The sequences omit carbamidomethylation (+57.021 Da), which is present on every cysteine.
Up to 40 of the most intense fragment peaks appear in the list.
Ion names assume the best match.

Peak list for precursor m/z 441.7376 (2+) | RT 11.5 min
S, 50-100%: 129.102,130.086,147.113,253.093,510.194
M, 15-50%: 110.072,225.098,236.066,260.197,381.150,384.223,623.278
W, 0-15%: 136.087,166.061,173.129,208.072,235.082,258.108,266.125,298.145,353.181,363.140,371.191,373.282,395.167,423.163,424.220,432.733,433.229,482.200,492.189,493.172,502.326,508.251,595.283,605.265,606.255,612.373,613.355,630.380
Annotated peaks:
- 147.113: y1 +K
- 260.197: y2 +L
- 373.282: y3 +I
- 502.326: y4 +E
- 630.380: y5 +Q
- 384.223: y6++ +H
- 253.093: b2 +DH
- 381.150: b3 +Q
- 510.194: b4 +E
- 623.278: b5 +I
- 129.102: y1-H2O
- 130.086: y1-NH3
- 612.373: y5-H2O
- 613.355: y5-NH3
- 235.082: b2-H2O
- 363.140: b3-H2O
- 492.189: b4-H2O
- 493.172: b4-NH3
- 605.265: b5-H2O
- 606.255: b5-NH3
- 225.098: a2
- 482.200: a4
- 595.283: a5
- 432.733: p-H2O++
- 433.229: p-NH3++
- 258.108: QE internal
- 266.125: HQ internal
- 353.181: QEI-H2O internal
- 371.191: QEI internal
- 395.167: HQE internal
- 508.251: HQEI internal
- 110.072: H immonium
Best candidate: DHQEILK, probability 0.99
Modifications: none
Monoisotopic mass: 881.4607 Da
Share of listed intensity explained: 91%
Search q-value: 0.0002
Taxon: Salmo salar
Neutral mass: 881.461 Da
Order not fixed by the main ion series: none

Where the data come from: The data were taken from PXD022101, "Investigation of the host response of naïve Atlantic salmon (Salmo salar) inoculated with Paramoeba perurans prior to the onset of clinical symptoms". The sample is from Salmo salar. Experimental condition: material: blood serum. The peptides come from proteins digested with trypsin. Mass spectrometer Q Exactive, fragmentation HCD.